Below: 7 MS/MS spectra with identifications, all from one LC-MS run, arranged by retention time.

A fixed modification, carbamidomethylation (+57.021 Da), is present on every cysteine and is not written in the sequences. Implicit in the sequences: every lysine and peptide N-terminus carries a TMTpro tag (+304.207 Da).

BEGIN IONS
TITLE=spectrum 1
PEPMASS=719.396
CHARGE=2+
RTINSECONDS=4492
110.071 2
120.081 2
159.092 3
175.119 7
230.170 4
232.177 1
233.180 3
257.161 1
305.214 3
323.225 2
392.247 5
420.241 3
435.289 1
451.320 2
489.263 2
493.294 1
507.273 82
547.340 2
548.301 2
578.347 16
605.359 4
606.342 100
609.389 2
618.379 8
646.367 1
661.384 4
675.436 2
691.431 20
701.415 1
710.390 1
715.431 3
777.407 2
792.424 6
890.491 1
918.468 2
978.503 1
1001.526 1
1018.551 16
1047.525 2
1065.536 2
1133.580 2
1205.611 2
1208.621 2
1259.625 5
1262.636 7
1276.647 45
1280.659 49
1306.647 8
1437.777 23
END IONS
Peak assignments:
  175.119 y1 +R
  646.367 y5
  777.407 y6 +M
  890.491 y7 +L
  1018.551 y8 +Q
  420.241 b1 +D
  548.301 b2 +Q
  661.384 b3 +L
  792.424 b4 +M
  978.503 b5 +W
  1065.536 b6 +S
  257.161 y2-NH3
  1001.526 y8-NH3
  1047.525 b6-H2O
  392.247 a1
  710.390 prec-H2O++
  1437.777 prec
  159.092 W immonium
  305.214 tag ion
Peptide call: DQLMWSVVR
Confidence: fairly confident
Runners-up: -
Modified residues: only the fixed ones
Monoisotopic mass: 1436.7771 Da
Cleavages seen: 7 of 8

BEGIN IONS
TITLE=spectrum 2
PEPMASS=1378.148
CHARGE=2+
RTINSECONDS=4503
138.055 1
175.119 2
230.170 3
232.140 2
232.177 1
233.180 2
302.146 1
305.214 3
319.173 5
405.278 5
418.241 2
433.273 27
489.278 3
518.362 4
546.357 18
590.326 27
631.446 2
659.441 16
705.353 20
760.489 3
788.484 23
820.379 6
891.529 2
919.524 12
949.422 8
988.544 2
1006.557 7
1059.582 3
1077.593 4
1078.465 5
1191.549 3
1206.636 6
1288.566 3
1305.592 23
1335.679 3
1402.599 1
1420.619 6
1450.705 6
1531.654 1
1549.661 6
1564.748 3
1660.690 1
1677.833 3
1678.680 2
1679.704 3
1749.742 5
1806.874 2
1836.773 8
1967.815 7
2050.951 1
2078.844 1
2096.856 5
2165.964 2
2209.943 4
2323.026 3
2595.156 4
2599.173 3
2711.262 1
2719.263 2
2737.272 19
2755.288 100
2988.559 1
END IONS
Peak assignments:
  175.119 y1 +R
  232.140 y2 +G
  319.173 y3 +S
  418.241 y4 +V
  489.278 y5 +A
  590.326 y6 +T
  705.353 y7 +D
  820.379 y8 +D
  949.422 y9 +E
  1078.465 y10 +E
  1191.549 y11 +L
  1305.592 y12 +N
  1420.619 y13 +D
  1549.661 y14 +E
  1749.742 y16 +AE
  1836.773 y17 +S
  1967.815 y18 +M
  2096.856 y19 +E
  2209.943 y20 +L
  2323.026 y21 +I
  433.273 b1 +Q
  546.357 b2 +I
  659.441 b3 +L
  788.484 b4 +E
  919.524 b5 +M
  1006.557 b6 +S
  1077.593 b7 +A
  1206.636 b8 +E
  1335.679 b9 +E
  1450.705 b10 +D
  1564.748 b11 +N
  1677.833 b12 +L
  1806.874 b13 +E
  2050.951 b15 +ED
  2165.964 b16 +D
  302.146 y3-NH3
  1288.566 y12-NH3
  1402.599 y13-H2O
  1531.654 y14-H2O
  1660.690 y15-H2O
  2078.844 y19-H2O
  988.544 b6-H2O
  1059.582 b7-H2O
  405.278 a1
  518.362 a2
  631.446 a3
  760.489 a4
  891.529 a5
  2755.288 prec
  305.214 tag ion
Peptide call: QILEMSAEEDNLEEDDTAVSGR
Confidence: confident
Runners-up: -
Modified residues: only the fixed ones
Monoisotopic mass: 2754.2826 Da
Cleavages seen: 21 of 21

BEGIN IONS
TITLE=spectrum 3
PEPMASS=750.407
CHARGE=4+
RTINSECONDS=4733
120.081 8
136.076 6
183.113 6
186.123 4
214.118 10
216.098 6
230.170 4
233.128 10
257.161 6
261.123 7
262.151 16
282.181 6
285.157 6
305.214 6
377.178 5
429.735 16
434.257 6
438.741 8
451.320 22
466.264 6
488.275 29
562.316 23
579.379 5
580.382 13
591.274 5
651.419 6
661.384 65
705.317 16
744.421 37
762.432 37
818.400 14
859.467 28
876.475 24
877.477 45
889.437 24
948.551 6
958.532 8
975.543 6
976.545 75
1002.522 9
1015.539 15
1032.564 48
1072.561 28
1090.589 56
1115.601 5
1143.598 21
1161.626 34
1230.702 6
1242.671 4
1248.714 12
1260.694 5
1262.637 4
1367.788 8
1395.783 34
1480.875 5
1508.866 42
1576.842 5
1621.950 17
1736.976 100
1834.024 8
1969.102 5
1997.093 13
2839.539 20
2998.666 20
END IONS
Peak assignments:
  262.151 y2 +SR
  377.178 y3 +D
  591.274 y5 +VD
  705.317 y6 +N
  818.400 y7 +L
  889.437 y8 +A
  1002.522 y9 +I
  1262.637 y11 +PY
  257.161 b2++ +HA
  1248.714 b9
  1395.783 b10 +F
  1508.866 b11 +L
  1621.950 b12 +L
  1736.976 b13 +D
  1834.024 b14 +P
  1997.093 b15 +Y
  1230.702 b9-H2O
  1367.788 a10
  1480.875 a11
  1969.102 a15
  120.081 F immonium
  136.076 Y immonium
  305.214 tag ion
Peptide call: HAVGPRPQTFLLDPYIALNVDDSR
Confidence: confident
Runners-up: -
Modified residues: only the fixed ones
Monoisotopic mass: 2997.5997 Da
Cleavages seen: 14 of 23

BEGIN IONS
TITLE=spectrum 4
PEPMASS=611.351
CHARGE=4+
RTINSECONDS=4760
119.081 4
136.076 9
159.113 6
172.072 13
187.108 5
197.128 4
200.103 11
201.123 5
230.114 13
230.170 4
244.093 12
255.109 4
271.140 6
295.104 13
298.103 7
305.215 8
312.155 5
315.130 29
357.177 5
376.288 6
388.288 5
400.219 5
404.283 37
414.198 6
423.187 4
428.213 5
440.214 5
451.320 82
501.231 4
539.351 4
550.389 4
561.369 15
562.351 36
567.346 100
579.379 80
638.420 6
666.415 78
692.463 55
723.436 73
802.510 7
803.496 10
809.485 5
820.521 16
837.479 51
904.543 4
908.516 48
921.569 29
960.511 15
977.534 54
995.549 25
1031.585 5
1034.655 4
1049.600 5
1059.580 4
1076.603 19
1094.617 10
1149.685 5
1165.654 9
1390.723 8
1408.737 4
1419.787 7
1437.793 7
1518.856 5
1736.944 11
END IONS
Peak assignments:
  451.320 y1 +K
  579.379 y2 +Q
  692.463 y3 +L
  820.521 y4 +Q
  921.569 y5 +T
  1034.655 y6 +I
  1149.685 y7 +D
  404.283 b1 +V
  567.346 b2 +Y
  666.415 b3 +V
  723.436 b4 +G
  837.479 b5 +N
  908.516 b6 +A
  995.549 b7 +S
  1094.617 b8 +V
  1165.654 b9 +A
  1408.737 b11 +QD
  561.369 y2-H2O
  562.351 y2-NH3
  802.510 y4-H2O
  803.496 y4-NH3
  904.543 y5-NH3
  977.534 b7-H2O
  1076.603 b8-H2O
  1390.723 b11-H2O
  376.288 a1
  539.351 a2
  638.420 a3
  809.485 a5
  159.113 int(SV-CO)
  172.072 int(GN)
  187.108 int(SV)
  200.103 int(AQ)
  230.114 int(TQ)
  244.093 int(QD)
  271.140 int(VGN)
  315.130 int(AQD)
  357.177 int(QDI)
  414.198 int(VAQD)
  428.213 int(AQDI)
  136.076 Y immonium
  305.215 tag ion
Peptide call: VYVGNASVAQDITQLQK
Confidence: confident
Runners-up: -
Modified residues: only the fixed ones
Monoisotopic mass: 2441.3775 Da
Cleavages seen: 16 of 16

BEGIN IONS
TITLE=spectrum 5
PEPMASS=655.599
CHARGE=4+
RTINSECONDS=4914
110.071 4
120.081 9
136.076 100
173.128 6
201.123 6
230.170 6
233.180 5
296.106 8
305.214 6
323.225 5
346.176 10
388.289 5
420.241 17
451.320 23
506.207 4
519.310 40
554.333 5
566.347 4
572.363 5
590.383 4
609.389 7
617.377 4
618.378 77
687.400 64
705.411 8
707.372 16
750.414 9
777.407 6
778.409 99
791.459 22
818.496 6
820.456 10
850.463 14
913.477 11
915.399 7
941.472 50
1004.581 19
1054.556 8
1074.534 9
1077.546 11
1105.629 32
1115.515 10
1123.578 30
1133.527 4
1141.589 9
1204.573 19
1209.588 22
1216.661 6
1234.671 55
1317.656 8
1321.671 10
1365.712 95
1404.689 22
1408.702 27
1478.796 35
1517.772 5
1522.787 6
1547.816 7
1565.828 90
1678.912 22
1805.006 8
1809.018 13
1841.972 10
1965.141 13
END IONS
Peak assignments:
  451.320 y1 +K
  566.347 y2 +D
  791.459 y4 +PQ
  1004.581 y6 +GR
  1105.629 y7 +T
  1234.671 y8 +E
  1365.712 y9 +M
  1478.796 y10 +L
  1565.828 y11 +S
  1678.912 y12 +L
  1841.972 y13 +Y
  420.241 b1 +D
  519.310 b2 +V
  618.378 b3 +V
  778.409 b4 +C
  941.472 b5 +Y
  1054.556 b6 +L
  1141.589 b7 +S
  1216.661 y8-H2O
  1547.816 y11-H2O
  1123.578 b7-H2O
  590.383 a3
  750.414 a4
  913.477 a5
  173.128 int(LS-CO)
  201.123 int(LS)
  136.076 Y immonium
  305.214 tag ion
Peptide call: DVVCYLSLMETGRPQDK
Confidence: confident
Runners-up: -
Modified residues: only the fixed ones
Monoisotopic mass: 2618.3693 Da
Cleavages seen: 14 of 16

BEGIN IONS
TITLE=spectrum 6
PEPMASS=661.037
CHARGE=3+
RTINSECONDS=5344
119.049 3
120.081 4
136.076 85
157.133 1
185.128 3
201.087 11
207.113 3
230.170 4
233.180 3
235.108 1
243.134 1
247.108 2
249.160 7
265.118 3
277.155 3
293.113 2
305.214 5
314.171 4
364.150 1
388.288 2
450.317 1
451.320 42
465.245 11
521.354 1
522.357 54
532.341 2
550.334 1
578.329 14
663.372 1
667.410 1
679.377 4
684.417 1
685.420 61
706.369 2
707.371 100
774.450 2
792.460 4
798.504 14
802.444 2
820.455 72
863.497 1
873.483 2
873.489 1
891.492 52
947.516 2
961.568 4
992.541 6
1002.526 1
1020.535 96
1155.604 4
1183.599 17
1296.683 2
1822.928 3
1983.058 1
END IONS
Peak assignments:
  451.320 y1 +K
  522.357 y2 +A
  685.420 y3 +Y
  798.504 y4 +L
  961.568 y5 +Y
  465.245 b1 +C
  578.329 b2 +L
  707.371 b3 +E
  820.455 b4 +L
  891.492 b5 +A
  1020.535 b6 +E
  1183.599 b7 +Y
  1296.683 b8 +L
  667.410 y3-H2O
  802.444 b4-H2O
  873.483 b5-H2O
  1002.526 b6-H2O
  550.334 a2
  679.377 a3
  792.460 a4
  863.497 a5
  992.541 a6
  1155.604 a7
  157.133 int(LA-CO)
  185.128 int(LA)
  201.087 int(AE)
  207.113 int(YA-CO)
  235.108 int(YA)
  243.134 int(LE)
  249.160 int(YL-CO)
  265.118 int(EY-CO)
  277.155 int(YL)
  293.113 int(EY)
  314.171 int(ELA)
  364.150 int(AEY)
  136.076 Y immonium
  305.214 tag ion
Peptide call: CLELAEYLYAK
Confidence: confident
Runners-up: -
Modified residues: only the fixed ones
Monoisotopic mass: 1980.0887 Da
Cleavages seen: 10 of 10

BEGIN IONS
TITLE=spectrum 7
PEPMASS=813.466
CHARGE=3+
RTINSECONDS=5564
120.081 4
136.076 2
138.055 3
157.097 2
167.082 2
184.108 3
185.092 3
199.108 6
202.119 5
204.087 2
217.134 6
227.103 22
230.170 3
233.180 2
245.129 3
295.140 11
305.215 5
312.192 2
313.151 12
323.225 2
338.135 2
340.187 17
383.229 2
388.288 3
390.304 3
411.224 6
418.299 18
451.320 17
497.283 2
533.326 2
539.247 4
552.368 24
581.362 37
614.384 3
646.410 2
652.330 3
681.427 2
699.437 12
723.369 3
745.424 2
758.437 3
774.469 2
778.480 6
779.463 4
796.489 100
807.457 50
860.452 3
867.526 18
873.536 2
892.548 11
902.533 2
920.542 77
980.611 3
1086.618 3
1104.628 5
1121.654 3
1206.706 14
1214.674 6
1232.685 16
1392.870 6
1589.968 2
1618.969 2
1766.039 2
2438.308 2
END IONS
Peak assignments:
  451.320 y1 +K
  552.368 y2 +T
  699.437 y3 +F
  796.489 y4 +P
  867.526 y5 +A
  980.611 y6 +L
  1206.706 y8 +PE
  418.299 b1 +L
  581.362 b2 +Y
  807.457 b4 +PE
  920.542 b5 +L
  1104.628 b7 +PS
  1232.685 b8 +Q
  681.427 y3-H2O
  778.480 y4-H2O
  779.463 y4-NH3
  902.533 b5-H2O
  1086.618 b7-H2O
  1214.674 b8-H2O
  390.304 a1
  892.548 a5
  157.097 int(PS-CO)
  167.082 int(PS-H2O)
  185.092 int(PS)
  199.108 int(PE-CO)
  217.134 int(PF-CO)
  227.103 int(PE)
  245.129 int(PF)
  295.140 int(PSQ-H2O)
  313.151 int(PSQ)
  340.187 int(PEL)
  411.224 int(PELA)
  539.247 int(PSQPE)
  652.330 int(PELPSQ)
  120.081 F immonium
  136.076 Y immonium
  305.215 tag ion
Peptide call: LYPELPSQPELAPFTK
Confidence: confident
Runners-up: -
Modified residues: only the fixed ones
Monoisotopic mass: 2437.3754 Da
Cleavages seen: 12 of 15

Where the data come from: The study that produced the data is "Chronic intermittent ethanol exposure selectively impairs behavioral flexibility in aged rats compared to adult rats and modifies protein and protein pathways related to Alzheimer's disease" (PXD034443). Sample species: Rattus norvegicus. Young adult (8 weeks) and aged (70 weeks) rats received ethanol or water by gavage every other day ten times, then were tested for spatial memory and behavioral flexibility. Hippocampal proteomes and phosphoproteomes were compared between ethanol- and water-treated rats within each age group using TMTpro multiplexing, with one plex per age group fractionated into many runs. Experimental condition: material: hippocampus; time: aged (70 weeks old at start); tmt mix: ethanol gavage and water gavage rats; fraction: 8. Proteins were subjected to digestion with trypsin. MS used: Q Exactive HF.